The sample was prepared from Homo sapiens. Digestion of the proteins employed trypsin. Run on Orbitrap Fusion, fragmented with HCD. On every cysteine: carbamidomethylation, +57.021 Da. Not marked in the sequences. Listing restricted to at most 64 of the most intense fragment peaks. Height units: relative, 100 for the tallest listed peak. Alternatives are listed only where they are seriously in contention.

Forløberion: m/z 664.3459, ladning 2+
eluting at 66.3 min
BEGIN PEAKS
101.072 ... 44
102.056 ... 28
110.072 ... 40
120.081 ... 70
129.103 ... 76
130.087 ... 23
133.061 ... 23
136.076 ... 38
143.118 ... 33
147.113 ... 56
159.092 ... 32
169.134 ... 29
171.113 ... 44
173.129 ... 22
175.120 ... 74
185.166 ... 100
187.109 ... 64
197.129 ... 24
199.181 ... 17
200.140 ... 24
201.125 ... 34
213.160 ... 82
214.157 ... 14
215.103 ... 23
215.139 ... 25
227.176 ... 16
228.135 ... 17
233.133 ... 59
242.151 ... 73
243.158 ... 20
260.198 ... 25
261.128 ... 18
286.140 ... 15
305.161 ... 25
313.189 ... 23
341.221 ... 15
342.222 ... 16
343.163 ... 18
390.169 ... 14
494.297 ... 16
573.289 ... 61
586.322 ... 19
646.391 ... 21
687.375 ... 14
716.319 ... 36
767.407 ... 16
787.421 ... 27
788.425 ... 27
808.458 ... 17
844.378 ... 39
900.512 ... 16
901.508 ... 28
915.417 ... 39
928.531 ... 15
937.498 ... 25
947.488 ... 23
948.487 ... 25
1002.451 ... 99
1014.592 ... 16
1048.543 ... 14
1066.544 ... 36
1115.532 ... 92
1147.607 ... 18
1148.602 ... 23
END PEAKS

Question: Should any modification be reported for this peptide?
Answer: The answer is no.

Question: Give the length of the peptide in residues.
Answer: Length: 11 residues.

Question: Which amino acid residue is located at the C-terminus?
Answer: R = arginine.

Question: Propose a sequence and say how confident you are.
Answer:
1. LVLSAQSCFFR (prob. 0.99)

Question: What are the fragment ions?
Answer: 175.120 -> y1 +R, 716.319 -> y5, 844.378 -> y6 +Q, 915.417 -> y7 +A, 1002.451 -> y8 +S, 1115.532 -> y9 +L, 213.160 -> b2 +LV, 305.161 -> y2-17, 185.166 -> a2, 101.072 -> immonium Q, 120.081 -> immonium F

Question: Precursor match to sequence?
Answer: Calculation gives m/z 664.3450, hence an error of +1.4 ppm.